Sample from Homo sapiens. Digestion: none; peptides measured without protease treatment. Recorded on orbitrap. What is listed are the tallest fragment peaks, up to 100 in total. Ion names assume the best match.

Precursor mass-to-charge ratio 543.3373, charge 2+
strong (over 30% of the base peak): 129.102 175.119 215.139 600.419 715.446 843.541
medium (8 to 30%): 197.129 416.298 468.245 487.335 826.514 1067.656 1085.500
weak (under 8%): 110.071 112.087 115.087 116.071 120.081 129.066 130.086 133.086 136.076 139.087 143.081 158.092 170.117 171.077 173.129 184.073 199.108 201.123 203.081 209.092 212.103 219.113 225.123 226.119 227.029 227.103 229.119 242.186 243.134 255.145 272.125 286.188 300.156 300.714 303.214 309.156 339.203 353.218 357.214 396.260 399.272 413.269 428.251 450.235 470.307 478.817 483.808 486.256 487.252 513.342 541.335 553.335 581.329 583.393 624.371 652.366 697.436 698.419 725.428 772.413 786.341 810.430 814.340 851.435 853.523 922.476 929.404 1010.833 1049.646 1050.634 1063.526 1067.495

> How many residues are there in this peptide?
9 residues long.

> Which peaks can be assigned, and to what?
y1: 175.119
y2: 303.214
y3: 416.298
y4: 487.335
y5: 600.419
y5^2+: 300.714
y6: 715.446
y7: 843.541
y8^2+: 478.817
b2: 243.134
b4: 486.256
y1-NH3: 158.092
y2-NH3: 286.188
y3-NH3: 399.272
y4-NH3: 470.307
y5-NH3: 583.393
y6-H2O: 697.436
y6-NH3: 698.419
y7-NH3: 826.514
y7-H2O^2+: 413.269
b2-H2O: 225.123
b3-H2O: 353.218
b4-H2O: 468.245
b5-H2O: 581.329
b6-H2O: 652.366
a2: 215.139
int(DL-CO): 201.123
int(DL): 229.119
int(IK): 242.186
int(DLA): 300.156
int(IKD): 357.214
int(KDLA): 428.251
R-NH3 immonium: 112.087

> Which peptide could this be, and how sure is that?
- EIKDLAIKR (99%)

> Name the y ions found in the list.
y1, y2, y3, y4, y5, y6, y7 and y8.

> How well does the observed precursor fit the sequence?
Compared with the calculated m/z (543.3375), the error amounts to -0.4 ppm.

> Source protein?
E3 ubiquitin-protein ligase HECTD1 (HECTD1, Q9ULT8), residues 2362 to 2370.